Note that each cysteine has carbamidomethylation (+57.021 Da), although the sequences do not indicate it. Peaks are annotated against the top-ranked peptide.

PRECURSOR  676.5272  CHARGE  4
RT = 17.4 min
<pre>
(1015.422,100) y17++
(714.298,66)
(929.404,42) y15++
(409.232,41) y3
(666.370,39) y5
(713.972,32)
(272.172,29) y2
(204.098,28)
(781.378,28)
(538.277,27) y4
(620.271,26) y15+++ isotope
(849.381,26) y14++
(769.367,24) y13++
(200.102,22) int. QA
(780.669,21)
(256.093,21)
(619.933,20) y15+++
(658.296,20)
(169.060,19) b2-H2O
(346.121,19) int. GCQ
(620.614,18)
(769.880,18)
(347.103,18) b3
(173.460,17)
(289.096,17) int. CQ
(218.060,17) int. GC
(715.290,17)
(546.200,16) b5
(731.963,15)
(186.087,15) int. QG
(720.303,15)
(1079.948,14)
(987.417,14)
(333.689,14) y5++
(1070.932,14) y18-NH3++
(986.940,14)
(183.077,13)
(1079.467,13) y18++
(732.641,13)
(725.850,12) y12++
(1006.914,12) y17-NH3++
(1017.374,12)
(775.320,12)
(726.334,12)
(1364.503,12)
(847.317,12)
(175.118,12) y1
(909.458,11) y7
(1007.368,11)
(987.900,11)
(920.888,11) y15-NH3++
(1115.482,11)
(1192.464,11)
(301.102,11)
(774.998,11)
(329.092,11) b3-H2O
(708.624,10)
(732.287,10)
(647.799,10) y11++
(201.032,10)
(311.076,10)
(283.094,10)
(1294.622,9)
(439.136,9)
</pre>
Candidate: (ac)-SGCQAQGDCCSRPCGAQDKEHPR, probability 99%
Molecular formula: C102H163N39O40S4
Precursor mass error: -0.2 ppm
Matched intensity: 52%
Cleavages seen: 14 of 22
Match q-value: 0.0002
Source protein: Methylthioribulose-1-phosphate dehydratase (Apip, Q9WVQ5)
Species: Mus musculus
Observed mass: 2702.080 Da
Order not fixed by the main ion series: S1-C3, Q4-A5, G7-D8, P13-A16, Q17-D18

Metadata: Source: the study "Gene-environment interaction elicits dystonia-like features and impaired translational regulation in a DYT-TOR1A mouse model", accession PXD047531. Sample source (organism): Mus musculus. Tissue lysed in RIPA buffer, acetone precipitated, reduced and alkylated, separated by SDS-PAGE, each lane cut into 15 slices and digested in-gel with trypsin; nanoLC-MS/MS on Orbitrap Fusion, 30 min C18 gradient, HCD, data-dependent label-free acquisition. The sample: material: cerebral cortex; treatment: naive (no nerve injury); fraction: 5. Proteins were proteolysed with trypsin. For these measurements the instrument was Orbitrap Fusion and fragmentation was done by HCD.